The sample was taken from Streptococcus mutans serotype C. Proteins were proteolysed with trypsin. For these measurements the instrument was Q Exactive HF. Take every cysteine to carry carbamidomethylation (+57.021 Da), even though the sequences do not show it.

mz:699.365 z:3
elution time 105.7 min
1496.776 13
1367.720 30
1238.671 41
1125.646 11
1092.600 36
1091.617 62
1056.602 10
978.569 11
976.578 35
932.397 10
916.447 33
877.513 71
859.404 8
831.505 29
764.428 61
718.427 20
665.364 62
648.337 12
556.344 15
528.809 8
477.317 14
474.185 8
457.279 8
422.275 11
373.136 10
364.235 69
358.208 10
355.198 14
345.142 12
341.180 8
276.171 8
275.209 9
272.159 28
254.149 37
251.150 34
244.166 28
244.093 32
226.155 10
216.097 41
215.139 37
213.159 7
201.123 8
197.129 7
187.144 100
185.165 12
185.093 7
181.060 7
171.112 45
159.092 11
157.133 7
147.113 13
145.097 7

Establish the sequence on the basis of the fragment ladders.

Precursor at m/z 699.365 and 3+, hence neutral mass 2095.073 Da.

Stepping through the y ions from the C-terminus, beginning from water plus a proton (19.018):
y1 147.113: +128.095 = K
y2 275.209: +128.096 = K
y3 422.275: +147.066 = F
y5 665.364: +243.089 = possibly D + Q, or E + N, or G + W (order not shown)
y6 764.428: +99.064 = V
y7 877.513: +113.085 = L/I
y8 976.578: +99.065 = V
y9 1091.617: +115.039 = D
y10 1238.671: +147.054 = F
y11 1367.720: +129.049 = E
y12 1496.776: +129.056 = E
Last y -> MH+ (whole peptide): 599.30 = residues not identified by this step

b-ion ladder, read starting at the N-terminus, from a single proton (1.007):
b2 171.112: +170.105 = possibly A + V, or G + L/I (order not shown)
b3 272.159: +101.047 = T

From b 272.159, y 1496.776 and the neutral mass: 328.15 = residues not identified by this step

These steps get as far as [gap 170.105]T[gap 328.15]EEFDVLV[gap 243.089]FKK, leaving the gaps open. L stands for leucine or isoleucine, which have the same mass.

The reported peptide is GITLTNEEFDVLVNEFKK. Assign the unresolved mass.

170.105 = GI (calculated 170.106)
328.15 = LTN (calculated 328.175)
243.089 = NE (calculated 243.086)
Calculated mass 2095.084 Da; observed 2095.073 Da.

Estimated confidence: probable
Peak assignments: 147.113: y1+ | 171.112: b2+ | 185.165: int(VL-CO) | 187.144: int(IT-CO) | 197.129: int(IT-H2O) | 213.159: int(VL) | 215.139: int(IT) | 216.097: int(TN) | 244.093: int(NE) | 244.166: a3+ | 254.149: b3-H2O+ | 272.159: b3+ | 275.209: y2+ | 276.171: int(FK) | 345.142: int(TNE) | 373.136: int(NEE) | 422.275: y3+ | 474.185: int(TNEE) | 648.337: y5-NH3+ | 665.364: y5+ | 764.428: y6+ | 877.513: y7+ | 976.578: y8+ | 1091.617: y9+ | 1238.671: y10+ | 1367.720: y11+ | 1496.776: y12+